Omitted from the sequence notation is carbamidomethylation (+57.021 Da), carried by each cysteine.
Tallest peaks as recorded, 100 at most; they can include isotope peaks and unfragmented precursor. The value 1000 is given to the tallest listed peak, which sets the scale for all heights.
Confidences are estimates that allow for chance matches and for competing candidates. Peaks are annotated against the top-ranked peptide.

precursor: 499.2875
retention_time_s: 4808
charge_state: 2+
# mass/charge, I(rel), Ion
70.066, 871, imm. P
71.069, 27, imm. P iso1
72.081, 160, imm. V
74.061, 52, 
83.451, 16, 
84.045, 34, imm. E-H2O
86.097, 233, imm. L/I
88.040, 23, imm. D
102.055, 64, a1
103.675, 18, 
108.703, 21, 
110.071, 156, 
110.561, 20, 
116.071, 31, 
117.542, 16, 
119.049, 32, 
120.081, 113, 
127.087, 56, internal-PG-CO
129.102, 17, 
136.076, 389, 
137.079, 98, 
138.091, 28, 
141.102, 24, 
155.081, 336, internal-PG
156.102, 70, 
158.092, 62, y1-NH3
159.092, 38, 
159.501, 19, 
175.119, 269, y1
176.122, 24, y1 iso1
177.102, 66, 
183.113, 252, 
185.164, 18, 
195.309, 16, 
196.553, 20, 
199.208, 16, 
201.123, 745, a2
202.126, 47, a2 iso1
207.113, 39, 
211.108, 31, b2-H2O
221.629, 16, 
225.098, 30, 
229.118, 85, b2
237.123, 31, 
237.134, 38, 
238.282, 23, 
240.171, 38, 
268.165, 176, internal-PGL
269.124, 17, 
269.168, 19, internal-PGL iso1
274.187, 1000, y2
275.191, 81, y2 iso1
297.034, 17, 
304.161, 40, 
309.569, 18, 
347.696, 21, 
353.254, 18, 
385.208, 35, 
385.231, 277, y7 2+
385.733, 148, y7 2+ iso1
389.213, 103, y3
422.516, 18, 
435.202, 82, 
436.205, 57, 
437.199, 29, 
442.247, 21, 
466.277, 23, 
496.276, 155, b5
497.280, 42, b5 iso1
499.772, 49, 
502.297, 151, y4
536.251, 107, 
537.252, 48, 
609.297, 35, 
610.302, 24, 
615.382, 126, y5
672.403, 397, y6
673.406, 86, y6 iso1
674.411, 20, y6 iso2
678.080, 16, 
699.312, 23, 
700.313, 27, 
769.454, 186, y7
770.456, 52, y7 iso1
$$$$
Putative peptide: EVPGLLDVR
Estimated confidence: 99%
Other contenders: none
Modifications: none
Elemental formula: C44H76N12O14
Error: +0.1 ppm
Bonds covered: 7 of 8
Protein match: Neutral cholesterol ester hydrolase 1 (nceh1a, A0A671WPV2)
Residues: 322-330
Order taken from the database: E1-V2
Apparently also in the isolation window: DIVHSGLAYTMER, charge 3, m/z 497.91; its peaks: y2 304.16, y3 435.20, y4 536.25, b6 609.30, y5 699.31

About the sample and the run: Species sampled: Sparus aurata. Label-free shotgun proteomics of gilthead seabream liver to characterise the hepatic stress response. Three separate trials (overcrowding, repeated net handling with air exposure, and hypoxia) each compared a control group with a challenged group in triplicate tanks, with two fish sampled per tank. Sample details: material: liver; trial: overcrowding; time: 54 days. Protein cleavage by trypsin. The peptides were measured on Q Exactive.